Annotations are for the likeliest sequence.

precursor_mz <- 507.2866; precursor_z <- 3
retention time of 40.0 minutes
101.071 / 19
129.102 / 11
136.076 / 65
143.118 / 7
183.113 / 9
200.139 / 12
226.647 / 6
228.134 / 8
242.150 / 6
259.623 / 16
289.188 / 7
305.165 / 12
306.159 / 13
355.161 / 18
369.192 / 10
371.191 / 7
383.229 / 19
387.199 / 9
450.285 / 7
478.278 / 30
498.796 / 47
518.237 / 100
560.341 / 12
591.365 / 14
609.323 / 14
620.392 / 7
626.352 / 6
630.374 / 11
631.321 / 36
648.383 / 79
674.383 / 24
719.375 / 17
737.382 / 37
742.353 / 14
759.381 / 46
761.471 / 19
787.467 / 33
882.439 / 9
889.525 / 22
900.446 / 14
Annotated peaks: y(2) at 306.159 | y(4) at 518.237 | y(4)^2 at 259.623 | y(5) at 631.321 | y(6) at 759.381 | b(5) at 478.278 | b(6) at 591.365 | b(7) at 648.383 | b(8) at 761.471 | b(9) at 889.525 | y(6)-17 at 742.353 | y(6)-18^2 at 371.191 | b(7)-18 at 630.374 | a(5) at 450.285 | a(7) at 620.392 | internal GLG at 228.134 | internal IQ at 242.150 | imm Q at 101.071
Call: HGLGLLGIQLPDRM
Estimated confidence: secure
Modified residues: none | Elemental formula: C67H114N20O18S | Explained intensity: 53% | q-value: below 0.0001 | Protein match: Arginine--tRNA ligase (argS, B2UPU8) | Residues: 572-585 | Measured neutral mass: 1518.838 Da

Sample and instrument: Sample species: Akkermansia muciniphila ATCC BAA-835. Sample details: strain: MucT (ATCC BAA-835); material: cells; medium: basal medium; treatment: vehicle control; time: 21 h. enzyme=trypsin. Fragmentation: HCD; instrument: Orbitrap Exploris 480.